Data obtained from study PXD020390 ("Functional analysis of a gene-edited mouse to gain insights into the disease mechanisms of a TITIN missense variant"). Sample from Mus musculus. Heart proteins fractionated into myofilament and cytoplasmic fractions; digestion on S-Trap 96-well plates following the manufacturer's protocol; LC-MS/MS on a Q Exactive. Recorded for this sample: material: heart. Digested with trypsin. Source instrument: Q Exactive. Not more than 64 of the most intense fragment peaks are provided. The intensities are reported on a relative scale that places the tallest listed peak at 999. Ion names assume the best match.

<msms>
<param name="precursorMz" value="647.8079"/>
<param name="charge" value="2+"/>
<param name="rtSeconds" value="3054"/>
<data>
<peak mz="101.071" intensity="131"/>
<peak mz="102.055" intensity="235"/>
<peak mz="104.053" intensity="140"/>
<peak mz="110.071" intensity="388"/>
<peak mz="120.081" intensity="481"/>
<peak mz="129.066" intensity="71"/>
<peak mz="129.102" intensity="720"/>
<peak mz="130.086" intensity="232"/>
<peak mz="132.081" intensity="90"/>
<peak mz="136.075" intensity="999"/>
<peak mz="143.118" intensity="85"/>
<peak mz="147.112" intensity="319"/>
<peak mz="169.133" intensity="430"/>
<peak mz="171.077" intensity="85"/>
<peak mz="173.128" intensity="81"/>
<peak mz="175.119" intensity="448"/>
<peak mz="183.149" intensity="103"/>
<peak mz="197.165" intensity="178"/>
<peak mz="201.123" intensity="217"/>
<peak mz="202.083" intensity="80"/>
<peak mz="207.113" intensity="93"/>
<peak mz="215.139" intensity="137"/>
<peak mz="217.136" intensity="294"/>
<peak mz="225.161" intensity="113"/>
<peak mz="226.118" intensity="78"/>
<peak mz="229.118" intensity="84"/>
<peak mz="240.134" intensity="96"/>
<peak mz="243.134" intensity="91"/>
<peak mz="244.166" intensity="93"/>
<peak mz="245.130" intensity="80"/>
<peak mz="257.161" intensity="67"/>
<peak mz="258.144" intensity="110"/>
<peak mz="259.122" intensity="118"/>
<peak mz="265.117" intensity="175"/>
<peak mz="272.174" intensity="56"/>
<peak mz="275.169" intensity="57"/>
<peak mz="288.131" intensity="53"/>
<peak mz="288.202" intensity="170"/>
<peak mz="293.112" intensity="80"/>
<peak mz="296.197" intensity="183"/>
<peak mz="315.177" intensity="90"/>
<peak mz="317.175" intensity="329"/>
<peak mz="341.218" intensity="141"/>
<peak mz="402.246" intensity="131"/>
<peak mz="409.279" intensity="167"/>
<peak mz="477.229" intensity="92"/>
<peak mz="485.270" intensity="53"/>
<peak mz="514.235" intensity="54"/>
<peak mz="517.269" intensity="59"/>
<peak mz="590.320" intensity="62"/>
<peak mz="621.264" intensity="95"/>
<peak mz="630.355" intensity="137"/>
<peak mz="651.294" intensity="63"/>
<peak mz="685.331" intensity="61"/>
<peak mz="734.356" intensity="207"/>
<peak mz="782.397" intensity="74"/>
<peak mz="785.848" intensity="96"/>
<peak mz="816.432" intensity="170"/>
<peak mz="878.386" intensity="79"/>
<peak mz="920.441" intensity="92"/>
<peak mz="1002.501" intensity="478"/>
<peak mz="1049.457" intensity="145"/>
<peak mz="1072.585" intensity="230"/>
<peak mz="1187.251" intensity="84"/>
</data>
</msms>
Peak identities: {"y1": 175.119, "y2": 288.202, "y3": 402.246, "y4": 517.269, "y5": 630.355, "y6": 816.432, "y8": 1002.501, "b2": 293.112, "a2": 265.117, "immonium E": 102.055, "immonium Y": 136.075}
ID: YEGEWLDNLR - 99%
Mods: none; Theoretical neutral mass: 1293.5990 Da; Share of listed intensity explained: 28%; Measured neutral mass: 1293.601 Da